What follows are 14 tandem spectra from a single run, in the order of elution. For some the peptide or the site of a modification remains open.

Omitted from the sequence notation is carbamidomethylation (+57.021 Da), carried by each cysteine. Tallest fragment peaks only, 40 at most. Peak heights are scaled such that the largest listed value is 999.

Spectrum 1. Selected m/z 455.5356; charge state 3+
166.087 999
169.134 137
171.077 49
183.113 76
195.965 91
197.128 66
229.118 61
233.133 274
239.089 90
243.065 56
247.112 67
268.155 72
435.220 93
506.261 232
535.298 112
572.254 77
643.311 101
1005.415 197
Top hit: VM(+15.99)IDCSHANSSK [strong]
Matched intensity: 27% | Backbone bonds with an ion: 5 of 11
Peak identities:
506.261	y5
1005.415	y9
643.311	y6
435.220	y4
183.113	b2-CH4SO
247.112	b2

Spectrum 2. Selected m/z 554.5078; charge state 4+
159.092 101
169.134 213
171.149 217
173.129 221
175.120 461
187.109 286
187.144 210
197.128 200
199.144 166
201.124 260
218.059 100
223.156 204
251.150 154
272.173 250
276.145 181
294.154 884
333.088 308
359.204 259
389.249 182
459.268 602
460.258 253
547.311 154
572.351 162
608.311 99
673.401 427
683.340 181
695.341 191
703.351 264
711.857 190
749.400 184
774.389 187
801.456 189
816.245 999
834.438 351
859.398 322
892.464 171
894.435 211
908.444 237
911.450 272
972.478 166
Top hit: M(+15.99)NFSHGSHEYHAQTIANVR [strong]
Matched intensity: 17% | Backbone bonds with an ion: 5 of 18
Peak identities:
459.268	y4
175.120	y1
673.401	y6
801.456	y7
572.351	y5

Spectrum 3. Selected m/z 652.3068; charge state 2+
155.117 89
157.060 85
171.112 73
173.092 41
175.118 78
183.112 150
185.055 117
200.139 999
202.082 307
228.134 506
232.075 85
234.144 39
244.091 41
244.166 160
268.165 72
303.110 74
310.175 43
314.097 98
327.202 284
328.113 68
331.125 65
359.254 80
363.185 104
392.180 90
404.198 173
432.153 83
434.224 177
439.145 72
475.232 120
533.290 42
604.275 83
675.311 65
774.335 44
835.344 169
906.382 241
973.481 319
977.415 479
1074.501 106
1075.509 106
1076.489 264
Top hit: NLVAACAEACPK [very strong]
Matched intensity: 62% | Backbone bonds with an ion: 9 of 11
Peak identities:
200.139	a2
228.134	b2
977.415	y9
327.202	b3
1076.489	y10
906.382	y8
404.198	y3
835.344	y7
244.166	y2
475.232	y4
232.075	internal AC
432.153	internal ACAE
604.275	y5
303.110	internal AAC
171.112	internal VA
675.311	y6
310.175	b3-NH3

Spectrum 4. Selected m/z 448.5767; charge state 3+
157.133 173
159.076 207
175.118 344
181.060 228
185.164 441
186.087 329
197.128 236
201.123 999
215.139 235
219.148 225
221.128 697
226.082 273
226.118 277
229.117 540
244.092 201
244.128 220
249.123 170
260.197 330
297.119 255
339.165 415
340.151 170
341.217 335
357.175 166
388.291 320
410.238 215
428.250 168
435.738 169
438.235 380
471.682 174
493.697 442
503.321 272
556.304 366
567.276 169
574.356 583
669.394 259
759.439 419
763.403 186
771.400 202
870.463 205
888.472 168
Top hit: QDLVEGQADKLK [very strong]
Matched intensity: 36% | Backbone bonds with an ion: 8 of 11
Peak identities:
574.356	y5
759.439	y7
339.165	b3-H2O
438.235	b4-H2O
260.197	y2
388.291	y3
226.082	b2-H2O
503.321	y4
870.463	y8-H2O
244.092	b2
340.151	b3-NH3
435.738	y8-H2O^2+
567.276	b5-H2O
428.250	internal ADKL
888.472	y8
357.175	b3

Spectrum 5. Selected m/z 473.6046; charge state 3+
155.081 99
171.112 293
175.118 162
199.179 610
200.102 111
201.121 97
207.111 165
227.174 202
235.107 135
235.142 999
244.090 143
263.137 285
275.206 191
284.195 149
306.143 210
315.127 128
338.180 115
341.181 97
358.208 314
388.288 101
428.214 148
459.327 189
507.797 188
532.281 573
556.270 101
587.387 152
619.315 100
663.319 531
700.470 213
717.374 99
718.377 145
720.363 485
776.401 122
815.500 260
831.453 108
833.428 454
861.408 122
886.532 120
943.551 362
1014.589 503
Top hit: K(+42.01)AYAQEALEILK [very weak]; or AGFVTLNEAQIKK [very weak]; or (+42.01)-KAYAQEALEILK [very weak]
Peak identities under the best match:
1014.589	y9
943.551	y8
815.500	y7
507.797	y9^2+

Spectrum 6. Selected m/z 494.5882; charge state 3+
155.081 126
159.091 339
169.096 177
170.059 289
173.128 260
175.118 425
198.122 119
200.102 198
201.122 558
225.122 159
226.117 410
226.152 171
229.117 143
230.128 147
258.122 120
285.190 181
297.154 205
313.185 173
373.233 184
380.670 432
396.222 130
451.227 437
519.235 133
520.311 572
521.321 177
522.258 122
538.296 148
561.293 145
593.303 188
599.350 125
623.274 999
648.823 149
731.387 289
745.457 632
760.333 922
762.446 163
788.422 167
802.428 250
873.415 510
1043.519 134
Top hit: GAPAAAVHAGGSVGGFR [strong]
Matched intensity: 13% | Backbone bonds with an ion: 4 of 16
Peak identities:
175.118	y1
226.117	b3
297.154	b4
593.303	y13^2+
538.296	b7
198.122	a3

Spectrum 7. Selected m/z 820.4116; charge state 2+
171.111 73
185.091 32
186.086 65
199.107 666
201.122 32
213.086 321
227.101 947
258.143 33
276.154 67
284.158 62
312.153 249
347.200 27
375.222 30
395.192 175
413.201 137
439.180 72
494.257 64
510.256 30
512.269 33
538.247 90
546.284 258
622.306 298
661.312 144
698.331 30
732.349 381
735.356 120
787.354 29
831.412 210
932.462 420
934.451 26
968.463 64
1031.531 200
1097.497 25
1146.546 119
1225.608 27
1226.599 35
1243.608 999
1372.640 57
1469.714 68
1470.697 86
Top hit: GIPEPDVTVADGNVEK [very strong]
Matched intensity: 90% | Backbone bonds with an ion: 12 of 15
Peak identities:
1243.608	y12
227.101	internal PE
199.107	internal PE-CO
932.462	y9
732.349	y7
213.086	internal PD
622.306	y12^2+
546.284	y5
312.153	internal PDV
831.412	y8
1031.531	y10
661.312	y6
413.201	internal PDVT
735.356	y14^2+
1146.546	y11
538.247	internal PEPDV
171.111	b2
439.180	internal PEPD
1469.714	y14
276.154	y2
494.257	b5
1372.640	y13
258.143	y2-H2O
512.269	internal PDVTV
185.091	internal PD-CO
201.122	internal VT
375.222	y3
1225.608	y12-H2O

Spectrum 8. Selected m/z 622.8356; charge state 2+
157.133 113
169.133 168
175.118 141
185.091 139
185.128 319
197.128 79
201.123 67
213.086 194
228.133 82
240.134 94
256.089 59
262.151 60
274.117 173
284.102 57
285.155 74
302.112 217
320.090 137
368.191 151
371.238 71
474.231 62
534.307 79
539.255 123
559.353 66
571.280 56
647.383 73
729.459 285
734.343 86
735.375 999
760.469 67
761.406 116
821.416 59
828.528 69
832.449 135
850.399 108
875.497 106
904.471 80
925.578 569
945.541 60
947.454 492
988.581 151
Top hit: DGM(+15.99)PVGIAVTLR [strong]
Matched intensity: 22% | Backbone bonds with an ion: 5 of 11
Peak identities:
925.578	y9
729.459	y7
175.118	y1
320.090	b3
371.238	y3-H2O
828.528	y8
559.353	y5
256.089	b3-CH4SO

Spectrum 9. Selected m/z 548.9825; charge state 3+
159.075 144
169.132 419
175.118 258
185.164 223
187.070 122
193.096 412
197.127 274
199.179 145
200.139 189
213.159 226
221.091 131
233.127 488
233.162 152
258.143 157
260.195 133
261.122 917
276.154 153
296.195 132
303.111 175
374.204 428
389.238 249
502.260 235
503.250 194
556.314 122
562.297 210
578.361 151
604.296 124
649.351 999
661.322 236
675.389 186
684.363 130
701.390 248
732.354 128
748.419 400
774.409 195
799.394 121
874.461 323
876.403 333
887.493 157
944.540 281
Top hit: AKPYIQPVVPYIEK [strong]
Matched intensity: 38% | Backbone bonds with an ion: 6 of 13
Peak identities:
649.351	y5
374.204	internal PYI
748.419	y6
944.540	y8
389.238	y3
701.390	b6
502.260	internal PYIQ
503.250	internal PYIE
200.139	b2
258.143	y2-H2O
276.154	y2
296.195	internal PVV
684.363	b6-NH3
556.314	b5-NH3

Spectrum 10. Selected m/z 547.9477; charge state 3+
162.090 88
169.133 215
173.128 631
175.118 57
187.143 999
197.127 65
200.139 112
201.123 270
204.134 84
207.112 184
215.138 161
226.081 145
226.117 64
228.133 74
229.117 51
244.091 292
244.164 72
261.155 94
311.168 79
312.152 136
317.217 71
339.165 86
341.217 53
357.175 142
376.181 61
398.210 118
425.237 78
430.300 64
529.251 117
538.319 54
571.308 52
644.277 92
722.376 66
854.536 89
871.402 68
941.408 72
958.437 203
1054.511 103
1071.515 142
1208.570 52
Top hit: ENLTLQEYFEVTR [strong]
Matched intensity: 16% | Backbone bonds with an ion: 4 of 12
Peak identities:
244.091	b2
226.081	b2-H2O
357.175	b3
1071.515	y8
339.165	b3-H2O
175.118	y1
571.308	b5

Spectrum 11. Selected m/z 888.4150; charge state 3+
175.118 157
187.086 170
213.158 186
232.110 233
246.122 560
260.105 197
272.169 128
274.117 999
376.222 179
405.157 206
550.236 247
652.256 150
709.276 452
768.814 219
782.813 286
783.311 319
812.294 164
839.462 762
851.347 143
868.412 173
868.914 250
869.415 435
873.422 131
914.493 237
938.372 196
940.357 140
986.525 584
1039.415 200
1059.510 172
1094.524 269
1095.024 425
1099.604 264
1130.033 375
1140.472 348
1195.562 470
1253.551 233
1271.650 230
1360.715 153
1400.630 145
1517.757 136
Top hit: CLMAAAGGAAISCGM(+15.99)ALPRASHSCAR [weak]
Peak identities:
274.117	b2
246.122	a2
1195.562	y24^2+
1095.024	y22^2+ isotope
1130.033	y23^2+
1094.524	y22^2+
405.157	b3
175.118	y1

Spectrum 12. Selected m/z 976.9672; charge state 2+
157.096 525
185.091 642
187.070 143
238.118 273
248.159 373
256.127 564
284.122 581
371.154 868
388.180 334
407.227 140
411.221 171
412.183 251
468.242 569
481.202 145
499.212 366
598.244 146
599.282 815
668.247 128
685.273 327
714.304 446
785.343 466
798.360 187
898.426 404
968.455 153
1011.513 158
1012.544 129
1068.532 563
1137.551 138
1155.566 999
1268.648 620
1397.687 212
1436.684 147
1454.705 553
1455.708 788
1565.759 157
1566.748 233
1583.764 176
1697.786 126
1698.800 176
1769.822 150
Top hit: SPADANERSGELGRHGGSR [strong]
Matched intensity: 37% | Backbone bonds with an ion: 5 of 18
Peak identities:
371.154	b4
185.091	b2
1268.648	y12
284.122	internal PAD
256.127	b3
157.096	a2
685.273	b7
238.118	b3-H2O
1397.687	y13
1698.800	y16 isotope
968.455	precursor-NH3^2+
598.244	internal PADANE
668.247	b7-NH3
1697.786	y16

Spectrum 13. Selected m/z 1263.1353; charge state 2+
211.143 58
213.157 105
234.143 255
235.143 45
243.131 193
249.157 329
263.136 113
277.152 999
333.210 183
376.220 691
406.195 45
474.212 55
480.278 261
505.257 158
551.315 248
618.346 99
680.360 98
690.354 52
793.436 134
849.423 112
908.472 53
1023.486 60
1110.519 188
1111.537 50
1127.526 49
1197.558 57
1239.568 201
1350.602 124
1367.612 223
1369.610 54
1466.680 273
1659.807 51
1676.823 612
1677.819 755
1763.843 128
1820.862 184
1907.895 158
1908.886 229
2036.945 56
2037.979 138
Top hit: VLYEMEGVPESVAREAFELAASK [strong]
Matched intensity: 22% | Backbone bonds with an ion: 6 of 22
Peak identities:
376.220	b3
234.143	y2
1908.886	b17 isotope
505.257	b4
1907.895	b17
213.157	b2
618.346	y6
2036.945	b18

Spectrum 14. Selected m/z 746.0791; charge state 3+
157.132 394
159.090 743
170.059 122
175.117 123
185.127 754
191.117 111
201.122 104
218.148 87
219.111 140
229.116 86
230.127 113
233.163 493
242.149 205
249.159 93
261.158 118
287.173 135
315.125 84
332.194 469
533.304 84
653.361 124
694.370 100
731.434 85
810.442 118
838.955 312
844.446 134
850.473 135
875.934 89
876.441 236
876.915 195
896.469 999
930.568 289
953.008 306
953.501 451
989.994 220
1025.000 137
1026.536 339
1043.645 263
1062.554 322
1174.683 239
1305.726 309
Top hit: IAFLDGNTVMM(+15.99)LGKVIATVAR [strong]
Matched intensity: 61% | Backbone bonds with an ion: 8 of 20
Peak identities:
896.469	y17^2+
185.127	b2
233.163	internal FL-CO
332.194	b3
953.501	y18^2+ isotope
157.132	a2
1026.536	y19^2+
838.955	y16^2+
1305.726	y12
953.008	y18^2+
1174.683	y11
219.111	internal AF
653.361	y12^2+
175.117	y1
261.158	internal FL
810.442	y15^2+
191.117	internal AF-CO
201.122	internal TV
229.116	internal LD

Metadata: Digestion: trypsin. The mass spectrometer used for acquisition was Q Exactive.